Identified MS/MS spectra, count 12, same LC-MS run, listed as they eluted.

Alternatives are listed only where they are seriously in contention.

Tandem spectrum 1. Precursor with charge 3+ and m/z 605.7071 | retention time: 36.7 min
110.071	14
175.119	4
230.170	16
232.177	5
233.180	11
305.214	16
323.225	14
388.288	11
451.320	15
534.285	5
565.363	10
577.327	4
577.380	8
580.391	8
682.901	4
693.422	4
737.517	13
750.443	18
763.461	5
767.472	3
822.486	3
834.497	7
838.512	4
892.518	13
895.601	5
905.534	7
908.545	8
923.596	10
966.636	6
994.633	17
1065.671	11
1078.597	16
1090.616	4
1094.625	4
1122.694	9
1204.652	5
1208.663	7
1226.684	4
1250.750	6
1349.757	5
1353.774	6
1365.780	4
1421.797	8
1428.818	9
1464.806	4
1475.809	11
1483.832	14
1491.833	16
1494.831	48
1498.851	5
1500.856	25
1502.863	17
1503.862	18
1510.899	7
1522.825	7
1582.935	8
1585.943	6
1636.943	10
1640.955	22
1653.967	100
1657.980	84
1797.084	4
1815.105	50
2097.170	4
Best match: (tmtpro)-K(tmtpro)WAAGQNK(tmtpro)
Confidence: 0.99
Annotated peaks: {"451.320": "y1", "565.363": "y2", "693.422": "y3", "750.443": "y4", "892.518": "y6", "1078.597": "y7", "737.517": "b1", "923.596": "b2", "994.633": "b3", "1065.671": "b4", "1122.694": "b5", "1250.750": "b6", "682.901": "b7 2+", "895.601": "a2", "966.636": "a3", "1815.105": "precursor", "305.214": "tag ion"}

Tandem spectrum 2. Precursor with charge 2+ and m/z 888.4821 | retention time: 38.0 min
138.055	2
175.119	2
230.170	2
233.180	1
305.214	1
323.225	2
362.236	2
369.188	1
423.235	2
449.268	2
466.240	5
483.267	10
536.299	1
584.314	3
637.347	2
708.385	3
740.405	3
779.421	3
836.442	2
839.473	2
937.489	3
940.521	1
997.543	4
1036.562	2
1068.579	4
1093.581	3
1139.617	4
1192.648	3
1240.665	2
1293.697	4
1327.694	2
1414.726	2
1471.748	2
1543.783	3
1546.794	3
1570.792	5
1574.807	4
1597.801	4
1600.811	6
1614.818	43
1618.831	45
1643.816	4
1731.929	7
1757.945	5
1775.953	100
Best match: (tmtpro)-GSSTAAGTVGVTPPGGR
Confidence: 0.99
Annotated peaks: {"175.119": "y1", "483.267": "y5", "584.314": "y6", "740.405": "y8", "839.473": "y9", "940.521": "y10", "997.543": "y11", "1068.579": "y12", "1139.617": "y13", "1240.665": "y14", "1327.694": "y15", "1414.726": "y16", "362.236": "b1", "449.268": "b2", "536.299": "b3", "637.347": "b4", "708.385": "b5", "779.421": "b6", "836.442": "b7", "937.489": "b8", "1036.562": "b9", "1093.581": "b10", "1192.648": "b11", "1293.697": "b12", "369.188": "y4-NH3", "466.240": "y5-NH3", "1775.953": "precursor", "305.214": "tag ion"}

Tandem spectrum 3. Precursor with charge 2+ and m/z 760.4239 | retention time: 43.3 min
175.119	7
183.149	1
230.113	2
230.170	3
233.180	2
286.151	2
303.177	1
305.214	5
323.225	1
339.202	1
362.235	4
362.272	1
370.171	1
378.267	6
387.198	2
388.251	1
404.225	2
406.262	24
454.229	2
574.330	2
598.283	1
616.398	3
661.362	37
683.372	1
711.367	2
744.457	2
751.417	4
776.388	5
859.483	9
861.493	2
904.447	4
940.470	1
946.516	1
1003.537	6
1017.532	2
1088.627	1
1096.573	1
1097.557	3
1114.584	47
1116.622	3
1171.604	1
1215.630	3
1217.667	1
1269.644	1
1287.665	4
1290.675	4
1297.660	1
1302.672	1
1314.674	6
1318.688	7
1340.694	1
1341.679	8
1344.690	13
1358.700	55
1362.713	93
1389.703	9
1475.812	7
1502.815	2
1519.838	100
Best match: (tmtpro)-TPLQDSGITQR
Confidence: 0.99
Annotated peaks: {"175.119": "y1", "303.177": "y2", "404.225": "y3", "574.330": "y5", "661.362": "y6", "776.388": "y7", "904.447": "y8", "1017.532": "y9", "1114.584": "y10", "406.262": "b1", "616.398": "b3", "744.457": "b4", "859.483": "b5", "946.516": "b6", "1003.537": "b7", "1116.622": "b8", "1217.667": "b9", "286.151": "y2-NH3", "387.198": "y3-NH3", "1096.573": "y10-H2O", "1097.557": "y10-NH3", "378.267": "a1", "1088.627": "a8", "751.417": "precursor-H2O 2+", "1519.838": "precursor", "339.202": "int(PLQ)", "454.229": "int(PLQD)", "598.283": "int(PLQDSG)", "305.214": "tag ion"}

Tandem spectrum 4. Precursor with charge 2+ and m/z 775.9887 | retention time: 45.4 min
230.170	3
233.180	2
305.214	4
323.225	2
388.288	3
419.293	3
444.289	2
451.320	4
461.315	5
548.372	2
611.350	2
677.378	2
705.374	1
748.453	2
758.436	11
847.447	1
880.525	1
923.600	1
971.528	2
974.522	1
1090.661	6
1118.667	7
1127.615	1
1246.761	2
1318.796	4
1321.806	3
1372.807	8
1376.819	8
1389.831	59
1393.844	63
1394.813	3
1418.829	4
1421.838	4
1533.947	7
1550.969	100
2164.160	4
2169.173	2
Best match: (tmtpro)-RPLLGVC(cam)K(tmtpro)
Confidence: 0.90
Annotated peaks: {"451.320": "y1", "611.350": "y2", "880.525": "y5", "1090.661": "y7", "461.315": "b1", "923.600": "b6-NH3", "1550.969": "precursor", "305.214": "tag ion"}

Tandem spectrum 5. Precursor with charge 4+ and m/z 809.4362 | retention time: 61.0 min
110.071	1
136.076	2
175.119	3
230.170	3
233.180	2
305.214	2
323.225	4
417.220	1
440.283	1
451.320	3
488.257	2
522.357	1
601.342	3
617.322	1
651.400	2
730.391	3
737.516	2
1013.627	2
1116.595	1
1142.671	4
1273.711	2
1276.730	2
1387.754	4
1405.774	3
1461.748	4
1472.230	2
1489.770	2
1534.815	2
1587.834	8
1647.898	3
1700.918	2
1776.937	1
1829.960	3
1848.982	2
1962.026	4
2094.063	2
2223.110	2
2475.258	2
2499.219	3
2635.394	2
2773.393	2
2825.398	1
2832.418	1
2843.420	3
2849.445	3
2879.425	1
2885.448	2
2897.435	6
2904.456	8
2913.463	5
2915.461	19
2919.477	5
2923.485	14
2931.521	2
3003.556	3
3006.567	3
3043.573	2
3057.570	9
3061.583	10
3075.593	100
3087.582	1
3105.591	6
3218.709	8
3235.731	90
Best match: (tmtpro)-K(tmtpro)FEEMNAELEENK(tmtpro)ELAQNR
Confidence: 0.90
Annotated peaks: {"175.119": "y1", "417.220": "y3", "488.257": "y4", "601.342": "y5", "730.391": "y6", "1276.730": "y8", "1405.774": "y9", "1534.815": "y10", "1647.898": "y11", "1776.937": "y12", "1962.026": "y14", "737.516": "b1", "1013.627": "b3", "1142.671": "b4", "1273.711": "b5", "1387.754": "b6", "1587.834": "b8", "1700.918": "b9", "1829.960": "b10", "3043.573": "b18-NH3", "305.214": "tag ion"}

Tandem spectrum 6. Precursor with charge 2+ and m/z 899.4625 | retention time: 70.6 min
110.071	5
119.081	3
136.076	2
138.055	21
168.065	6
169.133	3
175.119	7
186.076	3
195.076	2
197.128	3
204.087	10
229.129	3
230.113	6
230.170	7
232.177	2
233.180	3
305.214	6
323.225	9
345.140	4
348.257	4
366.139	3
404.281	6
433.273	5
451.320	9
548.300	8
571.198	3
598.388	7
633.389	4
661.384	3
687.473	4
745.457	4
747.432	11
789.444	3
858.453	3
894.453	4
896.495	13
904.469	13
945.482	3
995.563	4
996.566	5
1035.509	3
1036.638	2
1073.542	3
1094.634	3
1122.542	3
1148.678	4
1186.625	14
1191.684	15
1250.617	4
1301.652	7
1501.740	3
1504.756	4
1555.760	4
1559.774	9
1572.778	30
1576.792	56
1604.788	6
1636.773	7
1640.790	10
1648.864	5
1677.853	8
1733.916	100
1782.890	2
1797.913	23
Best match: (tmtpro)-QDLQDMSQM(ox)ILR
Confidence: 0.90
Annotated peaks: {"175.119": "y1", "894.453": "y7", "433.273": "b1", "548.300": "b2", "661.384": "b3", "789.444": "b4", "904.469": "b5", "1035.509": "b6", "1122.542": "b7", "945.482": "y8-CH4SO", "1073.542": "y9-CH4SO", "1186.625": "y10-CH4SO", "1301.652": "y11-CH4SO", "633.389": "a3", "1797.913": "precursor", "305.214": "tag ion"}

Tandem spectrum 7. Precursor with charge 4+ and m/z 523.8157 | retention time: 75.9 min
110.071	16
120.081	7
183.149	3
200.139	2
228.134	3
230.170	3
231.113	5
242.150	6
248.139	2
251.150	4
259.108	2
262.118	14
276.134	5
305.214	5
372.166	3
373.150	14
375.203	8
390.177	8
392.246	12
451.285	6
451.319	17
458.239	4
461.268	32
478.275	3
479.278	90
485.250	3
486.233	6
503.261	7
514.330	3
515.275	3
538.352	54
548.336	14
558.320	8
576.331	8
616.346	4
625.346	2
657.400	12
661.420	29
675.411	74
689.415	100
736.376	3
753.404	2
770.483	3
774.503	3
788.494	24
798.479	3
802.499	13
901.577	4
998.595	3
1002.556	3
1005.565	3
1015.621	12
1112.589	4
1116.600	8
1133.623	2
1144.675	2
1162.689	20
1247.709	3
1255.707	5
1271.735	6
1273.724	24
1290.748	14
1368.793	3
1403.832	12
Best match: (tmtpro)-SSPLIQFNLLHSK(tmtpro)
Confidence: 0.99
Annotated peaks: {"451.319": "y1", "538.352": "y2", "675.411": "y3", "788.494": "y4", "901.577": "y5", "1015.621": "y6", "1162.689": "y7", "1290.748": "y8", "1403.832": "y9", "392.246": "b1", "479.278": "b2", "576.331": "b3", "689.415": "b4", "802.499": "b5", "657.400": "y3-H2O", "770.483": "y4-H2O", "998.595": "y6-NH3", "1144.675": "y7-H2O", "1273.724": "y8-NH3", "798.479": "y11-H2O 2+", "461.268": "b2-H2O", "558.320": "b3-H2O", "548.336": "a3", "661.420": "a4", "774.503": "a5", "200.139": "int(NL-CO)", "228.134": "int(NL)", "242.150": "int(IQ)", "248.139": "int(QF-CO)", "251.150": "int(LH)", "262.118": "int(FN)", "276.134": "int(QF)", "375.203": "int(FNL)", "390.177": "int(QFN)", "478.275": "int(NLLH)", "503.261": "int(IQFN)", "110.071": "imm. H", "120.081": "imm. F", "305.214": "tag ion"}

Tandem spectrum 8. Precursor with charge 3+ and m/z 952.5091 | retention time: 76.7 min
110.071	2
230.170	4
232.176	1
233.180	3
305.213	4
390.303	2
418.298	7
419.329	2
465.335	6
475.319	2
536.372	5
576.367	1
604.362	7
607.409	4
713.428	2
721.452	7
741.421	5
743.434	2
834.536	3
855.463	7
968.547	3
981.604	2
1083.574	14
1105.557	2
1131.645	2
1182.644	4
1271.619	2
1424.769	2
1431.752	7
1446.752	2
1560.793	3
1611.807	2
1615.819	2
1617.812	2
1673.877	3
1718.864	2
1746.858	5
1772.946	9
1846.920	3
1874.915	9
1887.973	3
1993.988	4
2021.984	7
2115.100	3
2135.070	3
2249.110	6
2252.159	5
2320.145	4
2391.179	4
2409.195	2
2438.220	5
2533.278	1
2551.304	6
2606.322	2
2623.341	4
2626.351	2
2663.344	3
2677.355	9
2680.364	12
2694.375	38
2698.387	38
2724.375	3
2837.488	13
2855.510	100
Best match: (tmtpro)-LGEHNIYEIEGAEQFIDAAK(tmtpro)
Confidence: 0.90
Annotated peaks: {"2115.100": "y16", "2252.159": "y17", "2438.220": "y19", "418.298": "b1", "475.319": "b2", "604.362": "b3", "741.421": "b4", "855.463": "b5", "968.547": "b6", "390.303": "a1", "576.367": "a3", "713.428": "a4", "2855.510": "precursor", "110.071": "imm. H", "305.213": "tag ion"}

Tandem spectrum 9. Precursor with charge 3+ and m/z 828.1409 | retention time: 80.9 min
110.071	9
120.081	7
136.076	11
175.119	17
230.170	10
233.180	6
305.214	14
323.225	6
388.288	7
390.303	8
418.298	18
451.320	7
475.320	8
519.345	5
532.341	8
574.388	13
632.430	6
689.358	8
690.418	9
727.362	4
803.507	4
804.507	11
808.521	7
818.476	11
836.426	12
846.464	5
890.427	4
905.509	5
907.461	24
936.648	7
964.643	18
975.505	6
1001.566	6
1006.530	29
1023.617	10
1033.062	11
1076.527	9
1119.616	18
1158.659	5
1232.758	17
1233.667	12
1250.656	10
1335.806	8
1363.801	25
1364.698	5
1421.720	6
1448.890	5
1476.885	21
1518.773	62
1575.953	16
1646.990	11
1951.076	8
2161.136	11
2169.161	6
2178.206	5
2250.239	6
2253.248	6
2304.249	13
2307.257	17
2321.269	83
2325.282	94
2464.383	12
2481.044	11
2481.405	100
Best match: (tmtpro)-INK(tmtpro)PGNMIVAFSNLAER
Confidence: 0.99
Annotated peaks: {"175.119": "y1", "689.358": "y6", "836.426": "y7", "907.461": "y8", "1006.530": "y9", "1119.616": "y10", "1250.656": "y11", "1364.698": "y12", "1421.720": "y13", "1518.773": "y14", "1951.076": "y15", "1033.062": "y16 2+", "418.298": "b1", "532.341": "b2", "964.643": "b3", "1232.758": "b6", "1363.801": "b7", "1476.885": "b8", "1575.953": "b9", "1646.990": "b10", "390.303": "a1", "936.648": "a3", "1335.806": "a7", "1448.890": "a8", "120.081": "imm. F", "305.214": "tag ion"}

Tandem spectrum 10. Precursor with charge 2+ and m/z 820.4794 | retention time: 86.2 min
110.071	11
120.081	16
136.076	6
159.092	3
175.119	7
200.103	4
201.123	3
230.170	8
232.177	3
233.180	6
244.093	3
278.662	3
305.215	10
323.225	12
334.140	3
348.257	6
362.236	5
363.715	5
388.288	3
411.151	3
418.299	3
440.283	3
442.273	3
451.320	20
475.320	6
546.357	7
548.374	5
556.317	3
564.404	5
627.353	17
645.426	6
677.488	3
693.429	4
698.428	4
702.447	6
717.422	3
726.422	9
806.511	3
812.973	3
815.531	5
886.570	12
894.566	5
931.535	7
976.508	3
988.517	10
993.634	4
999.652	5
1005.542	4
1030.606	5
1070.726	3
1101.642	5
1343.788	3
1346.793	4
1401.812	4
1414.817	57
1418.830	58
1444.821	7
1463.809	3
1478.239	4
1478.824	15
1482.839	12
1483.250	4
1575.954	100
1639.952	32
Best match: (tmtpro)-GLAVGIALVM(ox)YGR
Confidence: 0.90
Annotated peaks: {"175.119": "y1", "362.236": "b1", "475.320": "b2", "546.357": "b3", "645.426": "b4", "702.447": "b5", "815.531": "b6", "886.570": "b7", "999.652": "b8", "931.535": "y9-CH4SO", "1030.606": "y10-CH4SO", "1101.642": "y11-CH4SO", "1639.952": "precursor", "136.076": "imm. Y", "305.215": "tag ion"}

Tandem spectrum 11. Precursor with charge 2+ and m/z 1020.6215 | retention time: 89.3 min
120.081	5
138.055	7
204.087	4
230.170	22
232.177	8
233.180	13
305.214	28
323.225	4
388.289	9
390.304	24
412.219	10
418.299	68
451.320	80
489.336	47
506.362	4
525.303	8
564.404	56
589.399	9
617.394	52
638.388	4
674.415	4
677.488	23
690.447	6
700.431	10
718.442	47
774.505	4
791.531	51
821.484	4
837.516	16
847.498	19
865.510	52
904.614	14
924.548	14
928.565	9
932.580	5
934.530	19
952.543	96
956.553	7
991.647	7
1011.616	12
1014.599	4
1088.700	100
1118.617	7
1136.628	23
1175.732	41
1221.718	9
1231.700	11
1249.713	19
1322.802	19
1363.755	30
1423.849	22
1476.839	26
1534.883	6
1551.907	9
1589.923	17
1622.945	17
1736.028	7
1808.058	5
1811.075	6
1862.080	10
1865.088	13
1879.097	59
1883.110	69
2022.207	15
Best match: (tmtpro)-LAQTFSPSINILK(tmtpro)
Confidence: 0.99
Annotated peaks: {"451.320": "y1", "564.404": "y2", "677.488": "y3", "791.531": "y4", "904.614": "y5", "991.647": "y6", "1088.700": "y7", "1175.732": "y8", "1322.802": "y9", "1423.849": "y10", "1551.907": "y11", "1622.945": "y12", "418.299": "b1", "489.336": "b2", "617.394": "b3", "718.442": "b4", "865.510": "b5", "952.543": "b6", "1136.628": "b8", "1249.713": "b9", "1363.755": "b10", "1476.839": "b11", "1589.923": "b12", "774.505": "y4-NH3", "1534.883": "y11-NH3", "700.431": "b4-H2O", "847.498": "b5-H2O", "934.530": "b6-H2O", "1118.617": "b8-H2O", "1231.700": "b9-H2O", "390.304": "a1", "589.399": "a3", "690.447": "a4", "837.516": "a5", "924.548": "a6", "1221.718": "a9", "1011.616": "precursor-H2O 2+", "412.219": "int(PSIN)", "525.303": "int(PSINI)", "638.388": "int(PSINIL)", "120.081": "imm. F", "305.214": "tag ion"}

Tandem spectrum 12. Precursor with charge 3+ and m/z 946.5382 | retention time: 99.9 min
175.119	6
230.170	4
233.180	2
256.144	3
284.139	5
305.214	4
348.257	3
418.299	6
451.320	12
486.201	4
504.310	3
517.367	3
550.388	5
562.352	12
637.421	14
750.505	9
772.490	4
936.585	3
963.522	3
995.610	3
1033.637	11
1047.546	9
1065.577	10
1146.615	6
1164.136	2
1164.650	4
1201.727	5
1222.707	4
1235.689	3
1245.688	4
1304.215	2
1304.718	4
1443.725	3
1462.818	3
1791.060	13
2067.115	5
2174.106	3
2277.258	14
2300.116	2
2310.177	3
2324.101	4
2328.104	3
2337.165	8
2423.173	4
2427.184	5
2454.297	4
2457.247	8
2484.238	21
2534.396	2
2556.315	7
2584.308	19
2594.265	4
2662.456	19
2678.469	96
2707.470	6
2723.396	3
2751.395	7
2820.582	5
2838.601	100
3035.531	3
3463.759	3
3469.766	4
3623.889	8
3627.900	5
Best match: (tmtpro)-SGLPLC(cam)DVVINLAGENILNPLRR
Confidence: 0.90
Annotated peaks: {"175.119": "y1", "995.610": "y8", "1791.060": "y16", "562.352": "b3", "772.490": "b5", "1047.546": "b7", "1146.615": "b8", "1245.688": "b9", "1164.650": "y10-NH3", "1235.689": "y11-NH3", "1462.818": "y13-NH3", "305.214": "tag ion"}

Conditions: The sample derives from Rattus norvegicus. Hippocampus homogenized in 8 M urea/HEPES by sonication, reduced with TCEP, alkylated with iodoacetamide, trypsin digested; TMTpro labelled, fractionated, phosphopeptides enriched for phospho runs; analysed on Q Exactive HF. Recorded for this sample: material: hippocampus; time: aged (70 weeks old at start); tmt mix: ethanol gavage and water gavage rats; fraction: 22. The proteins underwent trypsin digestion. Spectra from Q Exactive HF.